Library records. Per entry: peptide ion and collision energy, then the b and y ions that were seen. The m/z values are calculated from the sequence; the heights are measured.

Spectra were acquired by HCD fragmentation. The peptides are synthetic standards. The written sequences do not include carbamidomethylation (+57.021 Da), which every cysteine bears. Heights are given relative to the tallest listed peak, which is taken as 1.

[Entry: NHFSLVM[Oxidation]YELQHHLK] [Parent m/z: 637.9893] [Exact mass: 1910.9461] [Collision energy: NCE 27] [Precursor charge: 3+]
n;mz;relative abundance;Annotation
1;147.113;0.170;y(1)
2;252.109;0.787;b(2)
3;260.197;0.149;y(2)
4;267.661;0.043;y(4)++
5;349.685;0.085;b(6)++
6;388.232;0.043;y(6)++
7;397.256;0.192;y(3)
8;399.178;0.149;b(3)
9;423.202;0.234;b(7)++
10;452.754;0.043;y(7)++
11;486.210;0.043;b(4)
12;504.734;0.043;b(8)++
13;534.315;0.213;y(4)
14;569.255;0.043;b(9)++
15;599.294;0.255;b(5)
16;607.803;0.128;y(9)++
17;657.337;0.149;y(10)++
18;662.373;0.213;y(5)
19;698.362;0.362;b(6)
20;713.879;0.043;y(11)++
21;757.395;0.426;y(12)++
22;775.457;0.447;y(6)
23;826.886;0.213;b(13)++
24;830.929;1.000;y(13)++
25;845.397;0.255;b(7)
26;883.428;0.106;b(14)++
27;904.500;0.192;y(7)
28;1067.563;0.340;y(8)
29;1137.503;0.085;b(9)
30;1214.599;0.106;y(9)

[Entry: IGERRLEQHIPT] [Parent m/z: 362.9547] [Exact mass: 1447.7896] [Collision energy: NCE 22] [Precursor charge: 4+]
n;mz;relative abundance;Annotation
1;120.066;0.040;y(1)
2;171.113;0.030;b(2)
3;217.118;0.200;y(2)
4;373.872;0.090;b(9)+++
5;411.567;0.050;b(10)+++
6;427.746;0.010;b(7)++
7;443.918;0.020;b(11)+++
8;445.909;0.130;y(11)+++
9;491.775;0.040;b(8)++
10;560.305;1.000;b(9)++
11;616.847;0.180;b(10)++

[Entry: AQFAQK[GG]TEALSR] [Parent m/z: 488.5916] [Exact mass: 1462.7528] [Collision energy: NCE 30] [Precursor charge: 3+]
n;mz;relative abundance;Annotation
1;175.119;0.110;y(1)
2;200.103;0.920;b(2)
3;262.151;0.300;y(2)
4;338.685;0.020;y(6)++
5;347.171;0.290;b(3)
6;375.235;0.310;y(3)
7;394.706;0.010;b(6)++
8;418.208;0.080;b(4)
9;446.272;0.810;y(4)
10;459.754;0.210;y(7)++
11;523.783;0.190;y(8)++
12;546.267;0.040;b(5)
13;559.302;0.260;y(9)++
14;575.315;0.740;y(5)
15;632.836;0.440;y(10)++
16;676.362;1.000;y(6)
17;788.405;0.040;b(6)
18;918.500;0.380;y(7)
19;1046.559;0.110;y(8)
20;1117.596;0.020;y(9)

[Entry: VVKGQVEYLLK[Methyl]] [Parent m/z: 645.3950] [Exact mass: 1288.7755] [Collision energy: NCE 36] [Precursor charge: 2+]
n;mz;relative abundance;Annotation
1;161.128;0.140;y(1)
2;199.144;0.080;b(2)
3;274.213;0.150;y(2)
4;384.261;0.030;b(4)
5;387.297;0.080;y(3)
6;512.319;0.020;b(5)
7;546.327;0.760;y(9)++
8;550.360;0.190;y(4)
9;595.861;0.080;y(10)++
10;679.403;0.170;y(5)
11;778.471;0.190;y(6)
12;906.529;0.120;y(7)
13;963.551;1.000;y(8)
14;1091.646;0.380;y(9)
15;1190.714;0.020;y(10)